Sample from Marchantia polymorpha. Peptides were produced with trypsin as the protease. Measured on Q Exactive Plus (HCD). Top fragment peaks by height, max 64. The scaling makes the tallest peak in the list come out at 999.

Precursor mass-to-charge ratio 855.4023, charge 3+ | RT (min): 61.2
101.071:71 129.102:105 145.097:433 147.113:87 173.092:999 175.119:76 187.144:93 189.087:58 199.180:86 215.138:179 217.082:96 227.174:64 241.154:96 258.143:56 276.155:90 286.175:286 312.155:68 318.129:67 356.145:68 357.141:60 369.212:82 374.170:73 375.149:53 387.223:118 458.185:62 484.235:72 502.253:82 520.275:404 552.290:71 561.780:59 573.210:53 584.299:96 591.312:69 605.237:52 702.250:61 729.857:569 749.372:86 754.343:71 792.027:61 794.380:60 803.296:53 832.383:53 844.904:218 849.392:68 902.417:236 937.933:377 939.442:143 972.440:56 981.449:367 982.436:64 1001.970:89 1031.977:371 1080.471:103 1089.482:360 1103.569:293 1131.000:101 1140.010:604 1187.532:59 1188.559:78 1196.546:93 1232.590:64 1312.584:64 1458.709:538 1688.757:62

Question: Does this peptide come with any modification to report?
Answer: Nope.

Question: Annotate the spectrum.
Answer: 129.102 y1-H2O, 145.097 a2, 147.113 y1, 173.092 b2, 187.144 internal LT-CO, 189.087 internal TS, 215.138 internal LT, 217.082 internal TD, 258.143 y2-H2O, 276.155 y2, 286.175 b3, 318.129 internal TDT, 356.145 internal EPE, 369.212 b4-H2O, 374.170 internal PFE, 375.149 internal DTSA, 387.223 b4, 484.235 b5-H2O, 502.253 b5, 520.275 y4, 552.290 y10^2, 584.299 internal PKESAA, 591.312 y5, 729.857 y13^2, 794.380 y14^2, 844.904 y15^2, 849.392 parent-H2O^3, 902.417 y16^2, 937.933 y17^2, 972.440 y18-H2O^2, 981.449 y18^2, 1031.977 y19^2, 1089.482 y20^2, 1103.569 y10, 1131.000 y21-H2O^2, 1140.010 y21^2, 1196.546 y22^2, 1458.709 y13

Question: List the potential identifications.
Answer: TALTDTSADTEPEEPKESAAPFEK (confidence 99%)

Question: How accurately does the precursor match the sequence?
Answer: The expected m/z is 855.4011, making the error +1.5 ppm.

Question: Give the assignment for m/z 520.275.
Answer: That peak, m/z 520.275, is y4: the last 4 residues (PFEK), charge 1+.

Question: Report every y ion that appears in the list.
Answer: y1, y2, y4, y5, y10, y13, y14, y15, y16, y17, y18, y19, y20, y21 and y22.

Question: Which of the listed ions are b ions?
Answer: b2, b3, b4 and b5.